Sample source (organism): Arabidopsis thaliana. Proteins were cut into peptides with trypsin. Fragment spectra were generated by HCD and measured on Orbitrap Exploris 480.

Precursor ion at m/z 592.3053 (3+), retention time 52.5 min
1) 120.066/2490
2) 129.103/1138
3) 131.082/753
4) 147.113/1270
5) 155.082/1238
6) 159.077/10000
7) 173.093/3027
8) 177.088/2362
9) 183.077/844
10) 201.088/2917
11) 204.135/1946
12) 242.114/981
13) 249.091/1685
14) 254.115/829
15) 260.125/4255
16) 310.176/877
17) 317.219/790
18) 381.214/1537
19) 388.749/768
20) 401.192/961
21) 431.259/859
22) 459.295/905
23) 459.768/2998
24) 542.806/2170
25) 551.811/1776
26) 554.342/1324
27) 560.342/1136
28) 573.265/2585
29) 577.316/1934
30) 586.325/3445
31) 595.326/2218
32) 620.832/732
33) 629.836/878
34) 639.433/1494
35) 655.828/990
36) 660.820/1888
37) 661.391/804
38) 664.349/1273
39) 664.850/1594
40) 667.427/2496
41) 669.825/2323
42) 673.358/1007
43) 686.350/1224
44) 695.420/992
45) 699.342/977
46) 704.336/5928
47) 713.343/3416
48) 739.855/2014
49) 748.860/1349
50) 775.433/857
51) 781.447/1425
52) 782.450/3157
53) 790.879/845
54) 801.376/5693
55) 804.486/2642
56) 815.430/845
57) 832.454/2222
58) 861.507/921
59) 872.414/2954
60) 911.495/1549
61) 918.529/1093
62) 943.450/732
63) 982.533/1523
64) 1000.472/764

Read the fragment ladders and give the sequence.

The precursor, m/z 592.3053 with charge state 3+, has neutral mass 1773.894 Da.

y ions, from the C-terminus, starting at water plus a proton (19.018):
y1 147.113: +128.095 = K
y2 204.135: +57.022 = G
y3 317.219: +113.084 = L/I
y5 459.295: +142.076 = perhaps A + A
y6 560.342: +101.047 = T
y7 661.391: +101.049 = T
y8 775.433: +114.042 = N
y9 832.454: +57.021 = G
Taking the last y ion from MH+ leaves 942.45 = a gap, left open

From a start of one proton (1.007), the b ions read from the N-terminal end:
b? 573.265: +572.258 = a gap, left open
b? 686.350: +113.085 = L/I
b? 801.376: +115.026 = D
b? 872.414: +71.038 = A
b? 943.450: +71.036 = A
b? 1000.472: +57.022 = G

These singly charged ions give only part of the sequence: [572.258]LDAAGNTT[142.076]LGK. Mass does not tell L from I, so L stands for either.

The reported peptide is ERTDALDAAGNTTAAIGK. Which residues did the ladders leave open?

Gap 572.258 -> ERTDA (572.255)
Gap 142.076 -> AA (142.074)
Its calculated mass is 1773.886 Da, and the precursor gives 1773.894.

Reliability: high, 99%
Identified fragments: 801.376 -> b7; 872.414 -> b8; 573.265 -> b5; 832.454 -> y9; 204.135 -> y2; 147.113 -> y1; 686.350 -> b6; 129.103 -> y1-H2O; 560.342 -> y6; 401.192 -> b7++; 459.295 -> y5; 775.433 -> y8; 815.430 -> y9-NH3; 661.391 -> y7; 317.219 -> y3; 1000.472 -> b10; 943.450 -> b9